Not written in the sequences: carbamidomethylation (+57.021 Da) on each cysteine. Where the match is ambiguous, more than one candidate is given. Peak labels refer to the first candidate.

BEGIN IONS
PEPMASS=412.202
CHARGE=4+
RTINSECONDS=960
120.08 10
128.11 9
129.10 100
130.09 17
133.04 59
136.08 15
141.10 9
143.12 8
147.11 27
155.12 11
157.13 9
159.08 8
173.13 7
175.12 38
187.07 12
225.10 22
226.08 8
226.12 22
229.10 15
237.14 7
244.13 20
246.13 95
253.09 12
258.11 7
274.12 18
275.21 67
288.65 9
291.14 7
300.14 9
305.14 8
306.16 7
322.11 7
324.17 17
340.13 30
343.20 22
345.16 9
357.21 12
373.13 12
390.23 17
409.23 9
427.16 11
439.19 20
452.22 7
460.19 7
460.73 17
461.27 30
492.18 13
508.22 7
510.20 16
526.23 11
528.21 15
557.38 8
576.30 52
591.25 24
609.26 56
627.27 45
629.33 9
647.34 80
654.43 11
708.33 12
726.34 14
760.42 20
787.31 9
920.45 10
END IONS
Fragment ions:
mz,ion
147.11,y1
275.21,y2
390.23,y3
461.27,y4
576.30,y5
288.65,y5^2
647.34,y6
760.42,y7
920.45,y8
460.73,y8^2
324.17,b3
439.19,b4
526.23,b5
627.27,b6
726.34,b7
129.10,y1-18
130.09,y1-17
629.33,y6-18
452.22,y8-17^2
306.16,b3-18
508.22,b5-18
609.26,b6-18
305.14,b6-18^2
708.33,b7-18
159.08,int. AD-28
187.07,int. AD
225.10,int. SH
244.13,int. DK
246.13,int. CL-28
253.09,int. HD
258.11,int. ADA
274.12,int. CL
322.11,int. SHD-18
340.13,int. SHD
345.16,int. CLA
373.13,int. ADAD
427.16,int. SHDS
460.19,int. CLAD
133.04,immonium C(cam)
Sequence: VSHDSTVCLADADKK [firm]
PTMs: only the fixed ones; Elemental formula: C67H112N20O26S; Monoisotopic mass: 1644.7777 Da; Bond coverage: 12 of 14; From protein: Actin-related protein 2/3 complex subunit 1B (ARPC1B, O15143); Residues: 220-234; Order taken from the database: V1-H3

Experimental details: The sample material stems from Homo sapiens. Experimental condition: clinical group: histologically normal; time: adult; material: natural killer cells; extract: basic reversed-phase peptide fractionation; method: basic reversed-phase fractionation, LTQ Orbitrap Elite; fraction: 11. Which fragmentation method? HCD.